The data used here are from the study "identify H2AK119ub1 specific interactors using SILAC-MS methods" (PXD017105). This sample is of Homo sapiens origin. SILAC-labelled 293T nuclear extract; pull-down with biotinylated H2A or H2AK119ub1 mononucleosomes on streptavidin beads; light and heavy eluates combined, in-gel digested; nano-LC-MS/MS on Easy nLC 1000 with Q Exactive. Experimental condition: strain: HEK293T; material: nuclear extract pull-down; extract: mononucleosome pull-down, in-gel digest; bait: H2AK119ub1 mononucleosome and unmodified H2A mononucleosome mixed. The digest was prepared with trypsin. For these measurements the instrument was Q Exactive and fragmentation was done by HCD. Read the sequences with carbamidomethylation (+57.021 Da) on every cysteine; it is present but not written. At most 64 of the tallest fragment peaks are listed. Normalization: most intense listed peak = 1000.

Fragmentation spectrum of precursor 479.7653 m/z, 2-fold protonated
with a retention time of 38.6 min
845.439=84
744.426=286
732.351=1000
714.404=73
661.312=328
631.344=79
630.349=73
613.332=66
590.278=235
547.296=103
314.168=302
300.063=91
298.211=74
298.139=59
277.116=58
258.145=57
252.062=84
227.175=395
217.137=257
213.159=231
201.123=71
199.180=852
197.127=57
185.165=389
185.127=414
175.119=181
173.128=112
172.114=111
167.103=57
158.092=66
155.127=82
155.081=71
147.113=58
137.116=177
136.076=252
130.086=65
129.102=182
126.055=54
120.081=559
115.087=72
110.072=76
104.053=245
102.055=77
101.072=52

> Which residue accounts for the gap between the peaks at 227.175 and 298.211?
Observed 71.036, residue mass 71.037, matched to alanine (A).

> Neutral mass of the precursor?
First m/z − 1.00728, then × 2: 957.516 Da.

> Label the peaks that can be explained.
m/z 185.127: y1 +R(+10)
m/z 314.168: y2 +E
m/z 590.278: y4 +FE
m/z 661.312: y5 +A
m/z 732.351: y6 +A
m/z 845.439: y7 +L
m/z 227.175: b2 +LL
m/z 298.211: b3 +A
m/z 199.180: a2
m/z 277.116: FE internal
m/z 102.055: E immonium
m/z 120.081: F immonium

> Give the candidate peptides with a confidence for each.
LLAAFEER(+10) - 0.99